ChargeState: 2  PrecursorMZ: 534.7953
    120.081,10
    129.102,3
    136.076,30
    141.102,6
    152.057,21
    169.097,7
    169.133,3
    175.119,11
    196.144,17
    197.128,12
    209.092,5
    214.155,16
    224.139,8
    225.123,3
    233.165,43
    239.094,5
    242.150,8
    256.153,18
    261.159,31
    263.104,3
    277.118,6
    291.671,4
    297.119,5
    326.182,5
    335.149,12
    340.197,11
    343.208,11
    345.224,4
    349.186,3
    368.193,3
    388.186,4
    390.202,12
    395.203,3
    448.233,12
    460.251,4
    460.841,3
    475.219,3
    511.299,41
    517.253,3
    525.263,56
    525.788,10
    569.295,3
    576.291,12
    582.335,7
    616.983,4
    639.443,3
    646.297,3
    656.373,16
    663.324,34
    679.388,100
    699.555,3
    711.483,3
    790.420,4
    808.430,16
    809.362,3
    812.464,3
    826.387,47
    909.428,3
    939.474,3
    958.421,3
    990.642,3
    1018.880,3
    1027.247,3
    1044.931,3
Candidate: IFEPAPAPAR, probability 99%
Precursor error: -0.3 ppm
Intensity explained: 47%
Backbone bonds with an ion: 6 of 9
Protein match: RNA helicase (CHLRE_03g182950v5, A0A2K3DXU4)
Location: 308-317
Taxon: Chlamydomonas reinhardtii
Neutral mass: 1067.576 Da
Residues the ladder does not order: I1-F2, P6-A7, P8-A9
Matched peaks: 175.119 y1 +R, 343.208 y3 +PA, 511.299 y5 +PA, 256.153 y5++, 582.335 y6 +A, 291.671 y6++, 679.388 y7 +P, 340.197 y7++, 808.430 y8 +E, 261.159 b2 +IF, 390.202 b3 +E, 326.182 y3-NH3, 790.420 y8-H2O, 233.165 a2, 525.788 prec-H2O++, 141.102 int. PA-CO, 169.097 int. PA, 277.118 int. FE, 120.081 imm(F)

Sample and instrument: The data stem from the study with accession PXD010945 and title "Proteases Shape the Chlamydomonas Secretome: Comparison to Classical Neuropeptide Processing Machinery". The sample comes from Chlamydomonas reinhardtii. Conditions of this sample: material: soluble secretome of mating gametes; extract: SDS-PAGE gel slice, tryptic digest. Proteins were digested with trypsin. Instrument: Orbitrap Fusion.